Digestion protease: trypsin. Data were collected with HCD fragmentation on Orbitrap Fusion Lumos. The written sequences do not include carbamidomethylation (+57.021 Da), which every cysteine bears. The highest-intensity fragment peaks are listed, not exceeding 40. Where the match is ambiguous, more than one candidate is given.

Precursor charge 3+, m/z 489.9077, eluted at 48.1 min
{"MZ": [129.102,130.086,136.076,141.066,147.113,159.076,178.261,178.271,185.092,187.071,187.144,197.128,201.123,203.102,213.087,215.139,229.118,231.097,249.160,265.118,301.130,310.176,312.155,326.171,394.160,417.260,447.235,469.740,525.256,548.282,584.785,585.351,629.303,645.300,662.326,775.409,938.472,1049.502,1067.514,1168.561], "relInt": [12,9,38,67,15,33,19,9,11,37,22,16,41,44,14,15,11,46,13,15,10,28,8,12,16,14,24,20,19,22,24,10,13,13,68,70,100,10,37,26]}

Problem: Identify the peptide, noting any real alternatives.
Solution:
1) ADLTEYLNTHYK: 0.99

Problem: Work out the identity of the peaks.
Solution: 129.102 (y1-H2O) | 130.086 (y1-NH3) | 136.076 (imm(Y)) | 147.113 (y1) | 159.076 (a2) | 187.071 (b2) | 187.144 (LT-CO internal) | 197.128 (LT-H2O internal) | 201.123 (DL-CO internal) | 203.102 (TE-CO internal) | 213.087 (TE-H2O internal) | 215.139 (LT internal) | 229.118 (DL internal) | 231.097 (TE internal) | 301.130 (HY internal) | 310.176 (y2) | 394.160 (TEY internal) | 447.235 (y3) | 469.740 (y7^2+) | 525.256 (y8-H2O^2+) | 548.282 (y4) | 584.785 (y9^2+) | 645.300 (y5-NH3) | 662.326 (y5) | 775.409 (y6) | 938.472 (y7) | 1049.502 (y8-H2O) | 1067.514 (y8) | 1168.561 (y9)